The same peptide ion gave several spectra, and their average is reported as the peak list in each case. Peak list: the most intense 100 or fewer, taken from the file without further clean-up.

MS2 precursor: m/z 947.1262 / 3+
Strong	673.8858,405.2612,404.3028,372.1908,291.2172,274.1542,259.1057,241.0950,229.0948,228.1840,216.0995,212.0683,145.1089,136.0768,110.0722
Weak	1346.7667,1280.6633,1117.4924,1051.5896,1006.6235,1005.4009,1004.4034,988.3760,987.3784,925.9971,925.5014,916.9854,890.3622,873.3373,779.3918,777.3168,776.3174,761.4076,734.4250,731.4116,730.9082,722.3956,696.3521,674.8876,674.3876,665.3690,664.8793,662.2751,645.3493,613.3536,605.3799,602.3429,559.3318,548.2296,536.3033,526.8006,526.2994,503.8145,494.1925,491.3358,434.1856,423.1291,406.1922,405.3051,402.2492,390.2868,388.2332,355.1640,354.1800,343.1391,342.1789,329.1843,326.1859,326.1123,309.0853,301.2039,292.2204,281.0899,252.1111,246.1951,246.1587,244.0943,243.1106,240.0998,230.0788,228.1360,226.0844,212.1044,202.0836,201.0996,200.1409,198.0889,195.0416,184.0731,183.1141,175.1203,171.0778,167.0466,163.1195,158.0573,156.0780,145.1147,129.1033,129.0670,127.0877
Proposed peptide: [iTRAQ4plex]-EC[Carbamidomethyl]NNNNNIFDNPNEK[iTRAQ4plex]ENSLK[iTRAQ4plex] (99%)
Molecular formula: C109[13C]9H187N34[15N]3O42S
Backbone bonds with an ion: 16 of 19
Fragment matches: y1 at 291.2172; y2 at 404.3028; y3 at 491.3358; y4 at 605.3799; y5 at 734.4250; y6 at 1006.6235; y6(2+) at 503.8145; y9 at 1346.7667; y9(2+) at 673.8858; y10(2+) at 730.9082; b1 at 274.1542; b2 at 434.1856; b3 at 548.2296; b4 at 662.2751; b5 at 776.3174; b6 at 890.3622; b7 at 1004.4034; b8 at 1117.4924; y7-H2O(2+) at 559.3318; y9-H2O(2+) at 664.8793; y9-NH3(2+) at 665.3690; y10-NH3(2+) at 722.3956; b6-NH3 at 873.3373; b7-NH3 at 987.3784; a1 at 246.1587; a2 at 406.1922; int NNI at 342.1789; int NNN at 343.1391; int PNEK[iTRAQ4plex] at 613.3536; intact tag at 145.1089; y1 13C at 292.2204; y2 13C at 405.3051; y9(2+) 13C at 674.3876; y9(2+) 13C2 at 674.8876; y10(2+) 13C at 731.4116; b5 13C at 777.3168; b7-NH3 13C at 988.3760; b7 13C at 1005.4009

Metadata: Source species: Plasmodium falciparum. The spectra were recorded with HCD fragmentation.